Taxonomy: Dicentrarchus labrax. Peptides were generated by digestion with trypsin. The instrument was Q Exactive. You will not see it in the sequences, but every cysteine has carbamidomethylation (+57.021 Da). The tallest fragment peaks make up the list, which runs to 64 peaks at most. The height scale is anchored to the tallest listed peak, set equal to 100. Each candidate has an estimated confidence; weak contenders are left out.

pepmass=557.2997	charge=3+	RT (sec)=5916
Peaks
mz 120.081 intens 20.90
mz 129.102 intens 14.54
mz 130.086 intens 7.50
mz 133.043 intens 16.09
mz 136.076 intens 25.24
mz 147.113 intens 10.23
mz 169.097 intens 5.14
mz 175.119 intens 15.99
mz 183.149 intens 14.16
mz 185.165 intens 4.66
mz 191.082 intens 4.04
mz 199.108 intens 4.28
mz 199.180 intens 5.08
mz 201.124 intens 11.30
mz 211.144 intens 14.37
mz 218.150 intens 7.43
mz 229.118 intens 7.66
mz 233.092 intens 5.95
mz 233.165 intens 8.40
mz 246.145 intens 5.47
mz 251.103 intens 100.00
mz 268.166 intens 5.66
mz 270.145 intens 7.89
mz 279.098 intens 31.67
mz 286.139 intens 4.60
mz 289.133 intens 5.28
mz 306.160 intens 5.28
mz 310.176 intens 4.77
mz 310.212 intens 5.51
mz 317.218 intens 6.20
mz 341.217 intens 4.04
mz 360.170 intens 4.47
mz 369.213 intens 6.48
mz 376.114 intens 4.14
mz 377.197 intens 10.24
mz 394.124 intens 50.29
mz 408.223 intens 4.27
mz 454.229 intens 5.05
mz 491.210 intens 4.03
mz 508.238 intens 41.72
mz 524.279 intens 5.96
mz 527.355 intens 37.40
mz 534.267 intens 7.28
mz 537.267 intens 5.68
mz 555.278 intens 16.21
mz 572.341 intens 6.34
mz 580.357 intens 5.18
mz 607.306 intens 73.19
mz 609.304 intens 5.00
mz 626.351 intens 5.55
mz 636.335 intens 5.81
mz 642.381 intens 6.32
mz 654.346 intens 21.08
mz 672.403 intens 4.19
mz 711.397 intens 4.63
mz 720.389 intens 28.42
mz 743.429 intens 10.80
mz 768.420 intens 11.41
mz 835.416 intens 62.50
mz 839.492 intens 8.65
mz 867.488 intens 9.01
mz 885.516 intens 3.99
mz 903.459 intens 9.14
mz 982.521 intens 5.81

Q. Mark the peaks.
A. 147.113 (y1); 218.150 (y2); 317.218 (y3); 527.355 (y5); 642.381 (y6); 743.429 (y7); 903.459 (y8); 199.108 (b2); 270.145 (b3); 369.213 (b4); 555.278 (b6); 654.346 (b7); 129.102 (y1-H2O); 130.086 (y1-NH3); 201.124 (y2-NH3); 408.223 (b5-H2O); 537.267 (b6-H2O); 636.335 (b7-H2O); 341.217 (a4); 626.351 (a7); 268.166 (int PAV); 286.139 (int VGE); 310.212 (int PLV); 454.229 (int PAVGE); 133.043 (immonium C(cam))

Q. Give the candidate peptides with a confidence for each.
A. TPAVGEVLCTDPLVAK
How sure: 99%
Probably mixed in: DYDIVMAMR (2+, m/z 557.26): 175.119 (y1); 279.098 (b2); 306.160 (y2); 377.197 (y3); 394.124 (b3); 508.238 (y4); 607.306 (y5); 720.389 (y6); 835.416 (y7)